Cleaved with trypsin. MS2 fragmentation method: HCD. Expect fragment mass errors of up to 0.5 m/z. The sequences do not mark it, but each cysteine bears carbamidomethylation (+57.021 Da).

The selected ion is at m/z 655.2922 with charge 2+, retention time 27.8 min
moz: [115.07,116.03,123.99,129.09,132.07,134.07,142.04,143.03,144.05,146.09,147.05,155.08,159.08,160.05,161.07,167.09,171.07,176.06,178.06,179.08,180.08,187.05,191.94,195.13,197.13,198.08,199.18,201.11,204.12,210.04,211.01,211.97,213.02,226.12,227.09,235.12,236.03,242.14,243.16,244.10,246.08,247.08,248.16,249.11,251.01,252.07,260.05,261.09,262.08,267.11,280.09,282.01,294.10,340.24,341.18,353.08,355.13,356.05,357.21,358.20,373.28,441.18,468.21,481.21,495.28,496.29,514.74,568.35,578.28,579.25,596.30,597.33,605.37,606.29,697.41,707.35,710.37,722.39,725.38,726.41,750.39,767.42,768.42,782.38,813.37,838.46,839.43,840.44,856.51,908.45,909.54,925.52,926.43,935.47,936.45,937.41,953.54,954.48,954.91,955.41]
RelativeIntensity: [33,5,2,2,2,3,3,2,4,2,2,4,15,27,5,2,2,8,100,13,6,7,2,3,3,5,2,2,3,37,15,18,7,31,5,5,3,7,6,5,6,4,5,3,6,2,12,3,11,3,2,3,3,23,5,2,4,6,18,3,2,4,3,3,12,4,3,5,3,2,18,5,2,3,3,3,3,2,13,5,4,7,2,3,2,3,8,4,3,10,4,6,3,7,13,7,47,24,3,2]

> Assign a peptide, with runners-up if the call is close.
DAGSQHEGGNPQL [firm]

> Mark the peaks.
y1 at 132.07 | a2 at 159.08 | b2 at 187.05 | b3-H2O at 226.12 | y2 at 260.05 | y3-NH3 at 340.24 | y3 at 357.21 | y3 13C at 358.20 | b5-H2O at 441.18 | b6-H2O at 578.28 | b6 at 596.30 | b6 13C at 597.33 | b7-H2O at 707.35 | b7 at 725.38 | b7 13C at 726.41 | b8 at 782.38 | b9 at 839.43 | b9 13C at 840.44 | b10-H2O at 935.47 | b10-NH3 at 936.45 | b10-NH3 13C at 937.41 | b10 at 953.54 | b10 13C at 954.48

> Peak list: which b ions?
b2, b6, b7, b8, b9 and b10.

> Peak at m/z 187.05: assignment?
At m/z 187.05 the ion is b2, which denotes the first 2 residues (DA), charge 1+.

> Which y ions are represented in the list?
y1, y2 and y3.

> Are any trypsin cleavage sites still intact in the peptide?
No site was missed.